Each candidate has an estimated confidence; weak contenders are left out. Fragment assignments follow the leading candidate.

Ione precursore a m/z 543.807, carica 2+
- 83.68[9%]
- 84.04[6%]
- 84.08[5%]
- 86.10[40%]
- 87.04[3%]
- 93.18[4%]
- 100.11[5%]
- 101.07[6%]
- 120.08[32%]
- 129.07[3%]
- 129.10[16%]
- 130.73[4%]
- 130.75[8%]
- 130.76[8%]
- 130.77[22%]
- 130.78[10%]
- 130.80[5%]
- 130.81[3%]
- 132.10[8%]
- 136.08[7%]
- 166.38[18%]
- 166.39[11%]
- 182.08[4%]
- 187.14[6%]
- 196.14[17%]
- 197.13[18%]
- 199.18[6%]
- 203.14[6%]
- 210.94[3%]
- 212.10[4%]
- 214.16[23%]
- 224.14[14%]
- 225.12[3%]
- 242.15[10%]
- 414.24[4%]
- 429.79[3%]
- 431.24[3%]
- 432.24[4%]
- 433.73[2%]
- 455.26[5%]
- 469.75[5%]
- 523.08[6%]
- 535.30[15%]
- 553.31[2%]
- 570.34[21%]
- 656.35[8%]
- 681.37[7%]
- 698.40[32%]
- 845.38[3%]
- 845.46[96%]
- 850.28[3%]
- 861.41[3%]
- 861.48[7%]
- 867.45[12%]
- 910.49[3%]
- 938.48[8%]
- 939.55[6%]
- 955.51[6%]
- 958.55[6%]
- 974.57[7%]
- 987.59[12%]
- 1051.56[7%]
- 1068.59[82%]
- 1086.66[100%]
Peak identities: 132.10 = y1, 203.14 = y2, 414.24 = y4, 570.34 = y5, 698.40 = y6, 845.46 = y7, 958.55 = y8, 242.15 = b2, 955.51 = b8, 553.31 = y5-17, 681.37 = y6-17, 224.14 = b2-18, 225.12 = b2-17, 656.35 = b5-17, 867.45 = b7-17, 433.73 = b7-18^2, 938.48 = b8-17, 469.75 = b8-17^2, 101.07 = a1, 214.16 = a2, 212.10 = int PN, 432.24 = int FQR, 84.04 = imm. Q-17, 86.10 = imm. L/I, 120.08 = imm. F
Match: QLFQRPNAL
Conf.: high, 99%
Mods: none | Explained intensity: 44% | Cleavages seen: 7 of 8 | Measured neutral mass: 1085.599 Da

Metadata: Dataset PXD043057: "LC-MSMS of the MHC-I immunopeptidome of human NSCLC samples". The biological material was derived from Homo sapiens. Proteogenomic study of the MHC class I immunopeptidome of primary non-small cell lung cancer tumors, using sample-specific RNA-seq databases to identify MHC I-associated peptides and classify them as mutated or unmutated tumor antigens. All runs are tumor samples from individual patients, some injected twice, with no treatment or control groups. Experimental condition: material: lung tumor tissue; clinical group: non-small cell lung carcinoma; extract: MHC class I immunoprecipitation (W6/32), eluted peptides. No protease step here; the peptides were measured undigested. Analysis was carried out on orbitrap.